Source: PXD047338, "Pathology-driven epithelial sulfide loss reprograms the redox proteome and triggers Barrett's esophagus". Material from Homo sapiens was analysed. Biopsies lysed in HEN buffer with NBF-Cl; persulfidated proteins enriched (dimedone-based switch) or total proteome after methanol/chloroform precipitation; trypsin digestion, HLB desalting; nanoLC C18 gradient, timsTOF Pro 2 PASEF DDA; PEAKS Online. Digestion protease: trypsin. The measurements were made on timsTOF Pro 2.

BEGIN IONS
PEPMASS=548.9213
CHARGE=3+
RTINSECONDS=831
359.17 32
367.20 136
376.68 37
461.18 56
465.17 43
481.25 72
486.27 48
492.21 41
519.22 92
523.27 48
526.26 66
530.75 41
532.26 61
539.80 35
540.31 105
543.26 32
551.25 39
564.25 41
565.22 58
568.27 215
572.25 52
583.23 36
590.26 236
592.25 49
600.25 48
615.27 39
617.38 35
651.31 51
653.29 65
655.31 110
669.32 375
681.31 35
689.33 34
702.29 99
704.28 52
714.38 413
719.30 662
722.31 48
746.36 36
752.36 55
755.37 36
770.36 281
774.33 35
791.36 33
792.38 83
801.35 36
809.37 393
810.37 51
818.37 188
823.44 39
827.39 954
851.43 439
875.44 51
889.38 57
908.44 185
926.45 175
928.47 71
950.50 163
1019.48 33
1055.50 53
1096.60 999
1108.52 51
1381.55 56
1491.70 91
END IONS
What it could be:
1) M(+15.99)KENAEVGTTSNGYK: 99%
Elemental formula: C67H109N19O27S; Intensity explained: 50%; Backbone bonds with an ion: 7 of 14; Organism: Homo sapiens; Order not fixed by the main ion series: M1-N4, S11-K15
Assignments:
y7-18^2 376.68
b4 519.22
b5-64 526.26
y5 568.27
b5-18 572.25
b5 590.26
y6-18 651.31
y6 669.32
b6 719.30
y7-18 752.36
y7 770.36
b7-17 801.35
y8-18 809.37
y8-17 810.37
b7 818.37
y8 827.39
y9-18 908.44
y9 926.45
y10 1055.50
y11-18 1108.52